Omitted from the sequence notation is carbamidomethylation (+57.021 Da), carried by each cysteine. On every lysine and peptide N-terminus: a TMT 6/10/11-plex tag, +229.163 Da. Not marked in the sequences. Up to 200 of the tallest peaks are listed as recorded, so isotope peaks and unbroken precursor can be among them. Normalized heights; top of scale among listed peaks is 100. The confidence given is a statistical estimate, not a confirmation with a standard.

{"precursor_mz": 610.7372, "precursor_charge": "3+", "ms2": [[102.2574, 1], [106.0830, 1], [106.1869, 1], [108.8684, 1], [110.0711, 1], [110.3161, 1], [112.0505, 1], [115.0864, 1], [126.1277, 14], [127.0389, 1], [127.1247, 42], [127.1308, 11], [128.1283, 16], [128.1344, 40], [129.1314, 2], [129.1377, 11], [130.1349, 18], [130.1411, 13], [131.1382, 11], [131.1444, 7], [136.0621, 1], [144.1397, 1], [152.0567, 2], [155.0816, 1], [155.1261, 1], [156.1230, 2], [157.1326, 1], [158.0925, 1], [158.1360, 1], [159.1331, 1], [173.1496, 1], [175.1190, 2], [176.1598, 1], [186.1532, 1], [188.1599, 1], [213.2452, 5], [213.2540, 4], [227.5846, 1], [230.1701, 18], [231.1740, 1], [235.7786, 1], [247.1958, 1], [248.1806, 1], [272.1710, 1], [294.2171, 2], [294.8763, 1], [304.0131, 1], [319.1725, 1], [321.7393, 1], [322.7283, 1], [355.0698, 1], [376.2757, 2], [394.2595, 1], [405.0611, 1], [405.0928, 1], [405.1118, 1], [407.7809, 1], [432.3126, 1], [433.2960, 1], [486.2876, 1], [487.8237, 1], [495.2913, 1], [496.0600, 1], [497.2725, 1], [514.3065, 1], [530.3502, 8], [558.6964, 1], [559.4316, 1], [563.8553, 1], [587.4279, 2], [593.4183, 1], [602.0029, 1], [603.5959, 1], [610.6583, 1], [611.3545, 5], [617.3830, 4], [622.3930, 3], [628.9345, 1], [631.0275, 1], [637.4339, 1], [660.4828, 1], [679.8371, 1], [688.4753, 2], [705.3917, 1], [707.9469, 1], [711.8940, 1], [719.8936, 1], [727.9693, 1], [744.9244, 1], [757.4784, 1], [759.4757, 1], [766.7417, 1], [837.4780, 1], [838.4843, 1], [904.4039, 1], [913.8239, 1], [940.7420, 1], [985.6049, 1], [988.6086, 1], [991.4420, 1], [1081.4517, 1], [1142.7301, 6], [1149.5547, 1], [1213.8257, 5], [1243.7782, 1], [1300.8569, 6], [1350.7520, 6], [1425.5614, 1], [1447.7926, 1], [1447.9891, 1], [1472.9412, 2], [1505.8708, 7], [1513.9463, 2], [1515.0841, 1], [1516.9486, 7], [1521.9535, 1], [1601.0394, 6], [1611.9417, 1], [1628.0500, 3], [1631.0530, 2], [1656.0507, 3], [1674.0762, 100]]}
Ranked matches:
1. KTPAKSPGK 99%
PTMs: only the fixed ones | Protein's organism: Homo sapiens
Fragment annotation: [(126.1277, "reporter"), (127.1247, "reporter"), (127.1308, "reporter"), (128.1283, "reporter"), (128.1344, "reporter"), (129.1314, "reporter"), (129.1377, "reporter"), (130.1349, "reporter"), (130.1411, "reporter"), (131.1382, "reporter"), (131.1444, "reporter"), (230.1701, "cleaved tag"), (231.1740, "cleaved tag+i"), (294.2171, "b1^2"), (376.2757, "y1"), (433.2960, "y2"), (487.8237, "y5^2"), (530.3502, "y3"), (559.4316, "a1"), (587.4279, "b1"), (617.3830, "y4"), (622.3930, "y8^2"), (660.4828, "a2"), (688.4753, "b2"), (727.9693, "b8^2"), (1142.7301, "y7"), (1213.8257, "b5"), (1243.7782, "y8"), (1300.8569, "b6")]

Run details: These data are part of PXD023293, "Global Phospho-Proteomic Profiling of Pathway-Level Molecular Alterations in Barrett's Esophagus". Source species: Homo sapiens. Digestion was done with trypsin. The instrument in this experiment was Q Exactive HF-X. These are deconvoluted peaks, so an ion of higher charge, the precursor included, can appear at its 1+ m/z.